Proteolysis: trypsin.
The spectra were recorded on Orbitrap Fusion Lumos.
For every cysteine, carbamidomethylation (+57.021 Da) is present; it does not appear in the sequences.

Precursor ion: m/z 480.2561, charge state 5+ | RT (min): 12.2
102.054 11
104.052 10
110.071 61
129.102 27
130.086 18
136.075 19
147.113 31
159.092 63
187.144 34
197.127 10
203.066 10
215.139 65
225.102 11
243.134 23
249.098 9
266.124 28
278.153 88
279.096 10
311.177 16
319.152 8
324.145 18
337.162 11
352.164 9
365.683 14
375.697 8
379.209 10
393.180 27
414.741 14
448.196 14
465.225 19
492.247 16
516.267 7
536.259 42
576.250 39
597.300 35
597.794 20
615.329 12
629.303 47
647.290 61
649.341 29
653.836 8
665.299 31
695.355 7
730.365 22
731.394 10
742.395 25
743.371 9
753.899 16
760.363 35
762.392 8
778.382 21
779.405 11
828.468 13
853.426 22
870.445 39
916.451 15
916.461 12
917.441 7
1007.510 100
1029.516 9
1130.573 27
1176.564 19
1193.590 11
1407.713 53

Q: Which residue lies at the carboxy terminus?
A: It is lysine (K).

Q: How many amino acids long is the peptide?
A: Its length is 20 residues.

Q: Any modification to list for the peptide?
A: No, none.

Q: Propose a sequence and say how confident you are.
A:
1. LEAQHQALVTLWHQLHVDMK [very strong, 99%]

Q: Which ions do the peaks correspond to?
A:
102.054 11 immonium E
104.052 10 immonium M
110.071 61 immonium H
129.102 27 y1-18
130.086 18 y1-17
136.075 19 ?
147.113 31 y1
159.092 63 immonium W
187.144 34 ?
197.127 10 ?
203.066 10 ?
215.139 65 a2
225.102 11 ?
243.134 23 b2
249.098 9 ?
266.124 28 int(QH)
278.153 88 y2
279.096 10 ?
311.177 16 ?
319.152 8 ?
324.145 18 int(WH)
337.162 11 int(AQH)
352.164 9 int(HVD)
365.683 14 ?
375.697 8 ?
379.209 10 int(HQL)
393.180 27 y3
414.741 14 ?
448.196 14 ?
465.225 19 ?
492.247 16 y4
516.267 7 int(HQLH)
536.259 42 ?
576.250 39 ?
597.300 35 y9^2
597.794 20 ?
615.329 12 ?
629.303 47 y5
647.290 61 ?
649.341 29 ?
653.836 8 y10^2
665.299 31 ?
695.355 7 y17^3
730.365 22 ?
731.394 10 ?
742.395 25 y6
743.371 9 ?
753.899 16 y12^2
760.363 35 b7-18
762.392 8 ?
778.382 21 b7
779.405 11 ?
828.468 13 ?
853.426 22 y7-17
870.445 39 y7
916.451 15 ?
916.461 12 ?
917.441 7 ?
1007.510 100 y8
1029.516 9 ?
1130.573 27 ?
1176.564 19 y9-17
1193.590 11 y9
1407.713 53 y11

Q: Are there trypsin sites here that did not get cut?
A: The peptide contains none.